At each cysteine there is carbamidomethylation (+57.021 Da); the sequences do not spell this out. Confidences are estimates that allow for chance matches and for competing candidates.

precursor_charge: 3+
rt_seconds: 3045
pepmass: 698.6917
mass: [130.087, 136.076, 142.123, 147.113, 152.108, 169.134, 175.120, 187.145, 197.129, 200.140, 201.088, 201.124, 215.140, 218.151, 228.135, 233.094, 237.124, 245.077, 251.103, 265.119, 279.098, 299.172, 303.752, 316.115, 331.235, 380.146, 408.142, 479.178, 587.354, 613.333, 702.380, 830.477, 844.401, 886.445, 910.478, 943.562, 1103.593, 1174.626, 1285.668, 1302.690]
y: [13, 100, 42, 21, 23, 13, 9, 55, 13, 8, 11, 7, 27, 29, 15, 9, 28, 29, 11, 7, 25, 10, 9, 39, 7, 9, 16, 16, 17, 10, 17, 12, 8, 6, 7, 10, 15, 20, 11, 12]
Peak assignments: y1 +K (147.113), y2 +A (218.151), y3 +I (331.235), y6 +GAQ (587.354), y7 +D (702.380), y8 +K (830.477), y9 +L (943.562), y10 +C (1103.593), y11 +A (1174.626), y12 +Q (1302.690), b2 +LT (215.140), y1-NH3 (130.087), y2-H2O (200.140), y2-NH3 (201.124), y12-NH3 (1285.668), b2-H2O (197.129), a2 (187.145), EA internal (201.088), VQ internal (228.135), TY-CO internal (237.124), DE internal (245.077), YD-CO internal (251.103), TY internal (265.119), YD internal (279.098), AVQ internal (299.172), DEA internal (316.115), TYD internal (380.146), YDE internal (408.142), YDEA internal (479.178), Imm-Y (136.076)
Proposed peptide: LTYDEAVQACLKDGAQIAK, very strong, 99%
Mods: only the fixed ones
Molecular formula: C90H148N24O31S
Calculated monoisotopic mass: 2093.0463 Da
Mass error: +3.3 ppm
Matched intensity: 82%
Source protein: Hyaluronan and proteoglycan link protein 1 (HAPLN1, Q28381)
Residues: 270-288
Taxon: Equus caballus
Precursor neutral mass: 2093.053 Da

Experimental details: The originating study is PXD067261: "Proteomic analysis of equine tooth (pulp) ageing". The material is from Equus caballus. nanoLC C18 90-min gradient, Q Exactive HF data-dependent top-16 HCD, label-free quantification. Digestion: trypsin. Note that the instrument was Q Exactive HF.